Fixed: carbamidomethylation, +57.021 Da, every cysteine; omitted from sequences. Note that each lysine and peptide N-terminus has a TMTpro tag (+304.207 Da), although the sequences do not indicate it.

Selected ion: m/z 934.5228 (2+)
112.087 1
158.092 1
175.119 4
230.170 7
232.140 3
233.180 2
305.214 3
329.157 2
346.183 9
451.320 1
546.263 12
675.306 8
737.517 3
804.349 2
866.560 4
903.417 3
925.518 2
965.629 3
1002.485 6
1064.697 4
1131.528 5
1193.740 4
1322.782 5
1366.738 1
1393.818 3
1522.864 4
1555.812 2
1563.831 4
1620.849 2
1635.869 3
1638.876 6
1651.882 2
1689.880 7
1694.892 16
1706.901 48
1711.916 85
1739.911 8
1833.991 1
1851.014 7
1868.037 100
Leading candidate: KEVVEEAENGR (99%)
Mods: only the fixed ones | Chemical formula: C67[13C]14H136N18[15N]4O27 | Calculated mass: 1867.0296 Da | Error: +0.8 ppm | Explained intensity: 49% | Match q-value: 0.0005 | From protein: Prothymosin alpha (PTMA, P06454) | Position in protein: 21-31 | Organism: Homo sapiens | Order not shown by the fragments: none
Peak identities:
1868.04: precursor
546.26: y5
346.18: y3
675.31: y6
1002.49: y9
1322.78: b6
1131.53: y10
175.12: y1
1522.86: b8
1193.74: b5
1064.70: b4
866.56: b2
737.52: b1
903.42: y8
965.63: b3
232.14: y2
1393.82: b7
305.21: cleaved tag
804.35: y7
329.16: y3-NH3
925.52: precursor-H2O^2
158.09: y1-NH3
112.09: immonium R-NH3

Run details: Sampled organism(s): Homo sapiens. Proteins were proteolysed with trypsin. Spectra from Q Exactive HF-X. These are deconvoluted peaks, so an ion of higher charge, the precursor included, can appear at its 1+ m/z.